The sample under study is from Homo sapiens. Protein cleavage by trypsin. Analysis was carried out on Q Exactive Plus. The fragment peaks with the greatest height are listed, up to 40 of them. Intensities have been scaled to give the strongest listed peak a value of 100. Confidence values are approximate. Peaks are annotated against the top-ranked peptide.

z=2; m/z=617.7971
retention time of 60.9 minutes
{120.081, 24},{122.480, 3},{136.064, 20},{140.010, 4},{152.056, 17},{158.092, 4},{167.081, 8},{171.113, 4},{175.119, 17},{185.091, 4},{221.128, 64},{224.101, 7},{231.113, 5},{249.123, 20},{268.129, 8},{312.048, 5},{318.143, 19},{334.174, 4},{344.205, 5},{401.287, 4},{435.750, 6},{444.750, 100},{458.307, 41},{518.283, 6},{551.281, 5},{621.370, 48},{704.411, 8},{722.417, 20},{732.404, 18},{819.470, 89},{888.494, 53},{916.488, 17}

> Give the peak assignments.
y1 +R 175.119
y3 +LL 401.287
y4 +G 458.307
y5 +Y 621.370
y6 +T 722.417
y7 +P 819.470
b2 +TF 249.123
y1-NH3 158.092
y6-H2O 704.411
y8-H3PO4 888.494
y8-H3PO4++ 444.750
y9-H3PO4++ 518.283
b2-H2O 231.113
b3-H3PO4 318.143
a2 221.128
internal GL 171.113
internal YGL 334.174
immonium F 120.081

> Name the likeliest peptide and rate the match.
TFS[Phospho]PTYGLLR (very strong, 99%)

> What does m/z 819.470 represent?
It is y7 at m/z 819.470: the last 7 residues (PTYGLLR), charge 1+.

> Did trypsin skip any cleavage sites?
No missed cleavages.

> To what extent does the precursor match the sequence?
The theoretical value, m/z 617.7970, yields a relative error of +0.1 ppm.

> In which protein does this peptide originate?
Synemin (SYNM, O15061), residues 427 to 436.